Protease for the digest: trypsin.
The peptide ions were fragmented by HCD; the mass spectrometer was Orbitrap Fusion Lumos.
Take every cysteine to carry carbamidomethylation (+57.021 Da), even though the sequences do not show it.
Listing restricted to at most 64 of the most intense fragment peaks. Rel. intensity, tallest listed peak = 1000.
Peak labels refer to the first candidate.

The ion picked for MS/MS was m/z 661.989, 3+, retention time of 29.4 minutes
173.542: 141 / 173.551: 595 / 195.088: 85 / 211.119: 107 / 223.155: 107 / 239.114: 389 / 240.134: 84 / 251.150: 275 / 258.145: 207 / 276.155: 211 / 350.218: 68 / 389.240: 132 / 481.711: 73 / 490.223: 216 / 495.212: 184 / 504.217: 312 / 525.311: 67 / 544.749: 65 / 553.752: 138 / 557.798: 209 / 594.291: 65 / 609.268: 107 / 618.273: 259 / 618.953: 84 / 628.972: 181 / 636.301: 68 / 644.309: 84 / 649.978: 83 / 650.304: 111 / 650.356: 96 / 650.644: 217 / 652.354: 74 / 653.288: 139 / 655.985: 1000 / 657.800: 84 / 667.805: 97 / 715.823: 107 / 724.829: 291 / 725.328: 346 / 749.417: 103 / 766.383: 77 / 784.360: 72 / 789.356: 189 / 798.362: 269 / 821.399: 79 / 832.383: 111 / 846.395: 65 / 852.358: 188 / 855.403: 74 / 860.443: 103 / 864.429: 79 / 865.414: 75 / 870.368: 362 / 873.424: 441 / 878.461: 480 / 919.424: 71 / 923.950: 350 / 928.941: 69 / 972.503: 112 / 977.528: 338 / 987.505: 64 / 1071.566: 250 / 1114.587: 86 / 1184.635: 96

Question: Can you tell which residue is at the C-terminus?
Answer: K, lysine.

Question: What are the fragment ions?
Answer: 276.155 (y2), 389.240 (y3), 650.356 (y5), 749.417 (y6), 878.461 (y7), 977.528 (y8), 1114.587 (y9), 557.798 (y9(2+)), 873.424 (y15(2+)), 923.950 (y16(2+)), 239.114 (b2), 870.368 (b8), 504.217 (b9(2+)), 553.752 (b10(2+)), 618.273 (b11(2+)), 667.805 (b12(2+)), 724.829 (b13(2+)), 798.362 (b14(2+)), 919.424 (b16(2+)), 258.145 (y2-H2O), 860.443 (y7-H2O), 821.399 (y14-NH3(2+)), 852.358 (b8-H2O), 495.212 (b9-H2O(2+)), 544.749 (b10-H2O(2+)), 609.268 (b11-H2O(2+)), 715.823 (b13-H2O(2+)), 789.356 (b14-H2O(2+)), 846.395 (b15-NH3(2+)), 211.119 (a2), 655.985 (prec-H2O(3+)), 725.328 (b13(2+) M+1)

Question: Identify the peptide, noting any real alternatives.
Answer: HTSQNTSNHVEVNFLEK
Posterior probability: 0.99

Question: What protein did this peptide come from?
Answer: C->U-editing enzyme APOBEC-1 (Apobec1, P51908), residues 53 to 69.

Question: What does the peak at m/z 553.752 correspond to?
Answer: Assignment for m/z 553.752: b10(2+), i.e. the first 10 residues (HTSQNTSNHV), charge 2+.

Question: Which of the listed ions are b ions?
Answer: b2, b8, b9, b10, b11, b12, b13, b14 and b16.

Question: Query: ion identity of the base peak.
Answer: That's prec-H2O(3+) at m/z 655.985, in other words the whole peptide after loss of water.